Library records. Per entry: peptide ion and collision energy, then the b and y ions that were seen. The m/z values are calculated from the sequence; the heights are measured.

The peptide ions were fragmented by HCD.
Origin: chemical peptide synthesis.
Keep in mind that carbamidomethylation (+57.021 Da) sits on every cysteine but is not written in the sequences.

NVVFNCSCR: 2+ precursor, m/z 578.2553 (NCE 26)
175.12	2	y1
214.12	56	b2
313.19	29	b3
335.15	2	y2
348.63	1	y5(2+)
422.18	7	y3
460.26	2	b4
471.70	10	y7(2+)
521.23	1	y8(2+)
582.21	9	y4
696.26	33	y5
843.32	91	y6
942.39	100	y7

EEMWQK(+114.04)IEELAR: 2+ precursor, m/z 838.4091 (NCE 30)
175.12	21	y1
246.16	25	y2
259.09	66	b2
359.24	25	y3
390.13	38	b3
486.78	2	y7(2+)
488.28	35	y4
550.81	11	y8(2+)
576.21	10	b4
617.33	83	y5
643.85	40	y9(2+)
704.27	8	b5
709.37	30	y10(2+)
730.41	93	y6
773.89	3	y11(2+)
946.41	8	b6
972.55	100	y7
1059.49	5	b7
1100.61	80	y8
1286.69	33	y9
1417.73	7	y10

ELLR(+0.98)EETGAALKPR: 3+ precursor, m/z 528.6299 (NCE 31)
175.12	2	y1
243.13	25	b2
257.18	2	y4(2+)
272.17	22	y2
292.70	6	y5(2+)
328.22	4	y6(2+)
356.22	3	b3
356.73	11	y7(2+)
400.27	18	y3
407.25	28	y8(2+)
471.77	32	y9(2+)
513.35	18	y4
536.29	100	y10(2+)
584.39	19	y5
614.84	12	y11(2+)
655.42	6	y6
671.38	10	y12(2+)
712.45	18	y7
813.49	13	y8
942.54	6	y9
1071.58	7	y10

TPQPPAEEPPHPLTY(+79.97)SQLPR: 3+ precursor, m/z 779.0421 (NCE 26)
199.11	4	b2
272.17	4	y2
327.17	7	b3
424.22	3	b4
577.78	17	y9(2+)
591.28	8	b11(2+)
646.31	2	y10(2+)
721.35	2	b7
743.37	35	y12(2+)
746.88	1	b14(2+)
807.89	3	y13(2+)
850.39	7	b8
872.41	2	y14(2+)
907.93	6	y15(2+)
944.42	4	y7
947.45	2	b9
956.45	40	y16(2+)
1004.98	100	y17(2+)
1154.56	11	y9
1181.56	4	b11
1485.72	2	y12

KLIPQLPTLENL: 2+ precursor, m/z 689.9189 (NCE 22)
132.10	2	y1
242.19	3	b2
246.14	27	y2
355.27	100	b3
375.19	8	y3
488.27	2	y4
502.83	2	b9(2+)
567.35	11	b10(2+)
580.38	7	b5
624.37	23	b11(2+)
686.37	36	y6
693.47	41	b6
790.52	1	b7
799.46	5	y7
891.57	5	b8
1004.65	13	b9
1024.57	54	y9
1133.69	22	b10
1137.65	2	y10
1247.74	2	b11

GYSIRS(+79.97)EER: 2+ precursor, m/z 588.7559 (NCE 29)
175.12	53	y1
221.09	13	b2
304.16	100	y2
308.12	13	b3
378.66	7	y5(2+)
421.21	9	b4
433.20	20	y3
435.20	7	y6(2+)
478.71	28	y7(2+)
560.25	6	y8(2+)
577.31	18	b5
600.20	9	y4
744.31	4	b6
873.35	6	b7
1002.39	20	b8